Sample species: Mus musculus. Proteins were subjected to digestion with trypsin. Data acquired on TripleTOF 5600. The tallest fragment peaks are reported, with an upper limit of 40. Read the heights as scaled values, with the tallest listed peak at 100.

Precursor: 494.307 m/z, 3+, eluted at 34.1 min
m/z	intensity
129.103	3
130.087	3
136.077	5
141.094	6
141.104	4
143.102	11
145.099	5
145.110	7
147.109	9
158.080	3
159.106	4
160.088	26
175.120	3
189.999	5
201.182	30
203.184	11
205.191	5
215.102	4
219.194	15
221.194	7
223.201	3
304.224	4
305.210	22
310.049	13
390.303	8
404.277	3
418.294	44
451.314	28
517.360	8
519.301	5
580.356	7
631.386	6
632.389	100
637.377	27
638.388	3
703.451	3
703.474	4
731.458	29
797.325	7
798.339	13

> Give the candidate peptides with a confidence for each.
  (itraq8)-IVDVIGEK(itraq8) (firm)

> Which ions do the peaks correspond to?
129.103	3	unassigned
130.087	3	unassigned
136.077	5	unassigned
141.094	6	unassigned
141.104	4	unassigned
143.102	11	unassigned
145.099	5	unassigned
145.110	7	unassigned
147.109	9	unassigned
158.080	3	unassigned
159.106	4	unassigned
160.088	26	unassigned
175.120	3	unassigned
189.999	5	unassigned
201.182	30	unassigned
203.184	11	unassigned
205.191	5	unassigned
215.102	4	internal VD
219.194	15	unassigned
221.194	7	unassigned
223.201	3	unassigned
304.224	4	unassigned
305.210	22	tag ion
310.049	13	unassigned
390.303	8	a1+
404.277	3	unassigned
418.294	44	b1+
451.314	28	y1+
517.360	8	b2+
519.301	5	unassigned
580.356	7	y2+
631.386	6	unassigned
632.389	100	b3+
637.377	27	y3+
638.388	3	unassigned
703.451	3	unassigned
703.474	4	unassigned
731.458	29	b4+
797.325	7	unassigned
798.339	13	unassigned

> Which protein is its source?
cAMP-dependent protein kinase type II-alpha regulatory subunit (Prkar2a, P12367), residues 270 to 277.

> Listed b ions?
b1, b2, b3 and b4.